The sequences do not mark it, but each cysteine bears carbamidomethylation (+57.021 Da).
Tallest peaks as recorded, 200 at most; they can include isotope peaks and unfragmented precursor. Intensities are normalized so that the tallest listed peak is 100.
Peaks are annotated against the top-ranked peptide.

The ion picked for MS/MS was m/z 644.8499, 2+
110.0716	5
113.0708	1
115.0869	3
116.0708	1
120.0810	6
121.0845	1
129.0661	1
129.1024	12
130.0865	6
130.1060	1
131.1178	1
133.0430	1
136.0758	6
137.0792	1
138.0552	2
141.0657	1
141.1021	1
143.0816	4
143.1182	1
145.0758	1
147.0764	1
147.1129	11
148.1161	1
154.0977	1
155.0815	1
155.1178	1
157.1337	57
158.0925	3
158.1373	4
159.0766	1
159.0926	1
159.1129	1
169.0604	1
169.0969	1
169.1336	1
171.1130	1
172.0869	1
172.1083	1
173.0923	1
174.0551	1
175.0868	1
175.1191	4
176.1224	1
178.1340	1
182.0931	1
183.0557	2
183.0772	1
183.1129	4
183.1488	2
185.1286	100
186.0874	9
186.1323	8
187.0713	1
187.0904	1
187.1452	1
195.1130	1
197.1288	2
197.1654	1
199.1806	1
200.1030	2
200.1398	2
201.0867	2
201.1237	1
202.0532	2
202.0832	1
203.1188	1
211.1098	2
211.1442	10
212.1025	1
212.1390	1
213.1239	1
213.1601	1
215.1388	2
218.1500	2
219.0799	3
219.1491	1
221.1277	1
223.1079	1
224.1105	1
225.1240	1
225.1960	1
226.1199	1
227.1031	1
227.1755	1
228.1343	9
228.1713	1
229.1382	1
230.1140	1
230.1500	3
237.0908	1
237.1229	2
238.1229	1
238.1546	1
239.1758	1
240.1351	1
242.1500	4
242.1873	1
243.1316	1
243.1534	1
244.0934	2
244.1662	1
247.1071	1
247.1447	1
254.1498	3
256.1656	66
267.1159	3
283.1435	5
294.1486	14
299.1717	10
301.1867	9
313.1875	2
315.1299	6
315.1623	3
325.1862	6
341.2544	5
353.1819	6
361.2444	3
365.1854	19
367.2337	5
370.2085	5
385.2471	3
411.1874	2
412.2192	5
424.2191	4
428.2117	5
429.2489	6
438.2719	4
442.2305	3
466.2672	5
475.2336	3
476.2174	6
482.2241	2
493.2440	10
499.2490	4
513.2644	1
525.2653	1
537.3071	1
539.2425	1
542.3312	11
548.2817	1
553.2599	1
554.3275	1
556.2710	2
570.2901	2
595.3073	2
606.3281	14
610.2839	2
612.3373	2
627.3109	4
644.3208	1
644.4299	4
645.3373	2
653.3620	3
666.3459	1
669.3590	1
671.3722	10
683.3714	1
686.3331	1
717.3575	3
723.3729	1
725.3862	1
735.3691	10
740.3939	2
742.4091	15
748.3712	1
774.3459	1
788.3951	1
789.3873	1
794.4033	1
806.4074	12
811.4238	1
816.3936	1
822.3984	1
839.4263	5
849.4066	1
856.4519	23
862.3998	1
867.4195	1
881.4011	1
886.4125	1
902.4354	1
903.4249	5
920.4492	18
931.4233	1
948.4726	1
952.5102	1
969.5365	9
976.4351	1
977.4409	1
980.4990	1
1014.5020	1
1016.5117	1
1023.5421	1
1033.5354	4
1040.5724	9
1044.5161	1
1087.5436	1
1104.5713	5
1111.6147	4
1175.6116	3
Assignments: 147.11 is y1; 294.15 is y2; 365.19 is y3; 493.24 is y4; 606.33 is y5; 735.37 is y6; 806.41 is y7; 920.45 is y8; 1033.54 is y9; 1104.57 is y10; 1175.61 is y11; 185.13 is b2; 256.17 is b3; 554.33 is b6; 683.37 is b7; 129.10 is y1-H2O; 130.09 is y1-NH3; 230.15 is y2-CH4SO; 301.19 is y3-CH4SO; 429.25 is y4-CH4SO; 475.23 is y4-H2O; 476.22 is y4-NH3; 542.33 is y5-CH4SO; 671.37 is y6-CH4SO; 717.36 is y6-H2O; 742.41 is y7-CH4SO; 788.40 is y7-H2O; 789.39 is y7-NH3; 856.45 is y8-CH4SO; 902.44 is y8-H2O; 903.42 is y8-NH3; 969.54 is y9-CH4SO; 1016.51 is y9-NH3; 1040.57 is y10-CH4SO; 1087.54 is y10-NH3; 1111.61 is y11-CH4SO; 238.15 is b3-H2O; 466.27 is b5-NH3; 537.31 is b6-NH3; 666.35 is b7-NH3; 157.13 is a2; 228.17 is a3; 115.09 is int AA-CO; 143.08 is int AA; 158.09 is int NA-CO; 172.11 is int QA-CO; 173.09 is int AE-CO; 183.08 is int AE-H2O; 186.09 is int NA; 200.10 is int QA; 200.14 is int LN-CO; 201.09 is int AE; 215.14 is int EL-CO; 219.08 is int AM[Oxidation]; 225.12 is int EL-H2O; 228.13 is int LN; 242.15 is int LQ; 243.13 is int EL; 299.17 is int ALN; 313.19 is int LQA; 315.13 is int NAE; 370.21 is int AALN; 428.21 is int LNAE; 442.23 is int AELQ; 130.11 is y1-H2O isotope; 148.12 is y1 isotope; 158.14 is a2 isotope; 186.13 is b2 isotope; 187.09 is int NA isotope; 229.14 is int LN isotope; 243.15 is int LQ isotope
Proposed peptides:
- IAALNAELQAM[Oxidation]K (prob. 99%)
Molecular formula: C55H97N15O18S | Calculated monoisotopic mass: 1287.6857 Da | Error: -0.3 ppm | Observed mass: 1287.685 Da

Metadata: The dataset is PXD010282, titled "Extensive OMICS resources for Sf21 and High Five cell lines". Species listed for the study: Spodoptera frugiperda and Trichoplusia ni. Recorded for this sample: strain: Sf21; material: cells; extract: tryptic peptides, high pH reversed-phase prefractionated; method: MaxQuant Andromeda peak list, HCD FTMS. Digestion protease: trypsin. Fragments with a clear isotope pattern were recalculated as singly charged ions.